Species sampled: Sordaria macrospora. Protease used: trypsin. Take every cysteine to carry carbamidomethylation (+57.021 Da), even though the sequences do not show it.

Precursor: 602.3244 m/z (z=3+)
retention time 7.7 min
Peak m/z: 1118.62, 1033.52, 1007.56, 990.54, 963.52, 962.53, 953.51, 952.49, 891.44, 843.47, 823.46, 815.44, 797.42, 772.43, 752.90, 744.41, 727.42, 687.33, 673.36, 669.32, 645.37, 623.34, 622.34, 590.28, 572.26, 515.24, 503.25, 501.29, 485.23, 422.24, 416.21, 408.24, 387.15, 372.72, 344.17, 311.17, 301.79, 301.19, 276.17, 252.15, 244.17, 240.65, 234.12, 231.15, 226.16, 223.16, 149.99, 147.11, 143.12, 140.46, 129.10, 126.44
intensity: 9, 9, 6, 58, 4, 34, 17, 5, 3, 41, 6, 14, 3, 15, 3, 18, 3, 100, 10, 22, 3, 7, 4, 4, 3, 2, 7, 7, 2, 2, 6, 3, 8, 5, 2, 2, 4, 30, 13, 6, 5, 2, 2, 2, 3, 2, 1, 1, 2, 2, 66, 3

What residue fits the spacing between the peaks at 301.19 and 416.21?
The two peaks differ by 115.02; this matches asparagine (N) with deamidation, residue mass 115.03.

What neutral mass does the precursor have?
Using (m/z − 1.00728) × 3, the mass is 1803.951 Da.

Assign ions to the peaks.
{"y7+": 687.33, "y1-H2O+": 129.10, "b9+": 990.54, "b8+": 843.47, "y3+": 301.19, "y7-H2O+": 669.32, "b7+": 772.43, "FK internal": 276.17, "b6+": 673.36, "y10+": 1033.52, "PSSN(+0.98) internal": 387.15, "y5+": 503.25, "y4+": 416.21, "y2+": 244.17, "y6+": 590.28, "y8-H2O+": 797.42, "b14++": 752.90, "y6-H2O+": 572.26, "y2-H2O+": 226.16, "a6+": 645.37, "y7++": 344.17, "b8++": 422.24, "y1+": 147.11}

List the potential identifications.
RKETSAVAFKPSSN(+0.98)GPK
Confidence: 0.99

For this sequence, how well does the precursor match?
The calculated m/z is 602.3232, so the error is +1.9 ppm.

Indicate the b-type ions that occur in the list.
b6, b7, b8, b9 and b14.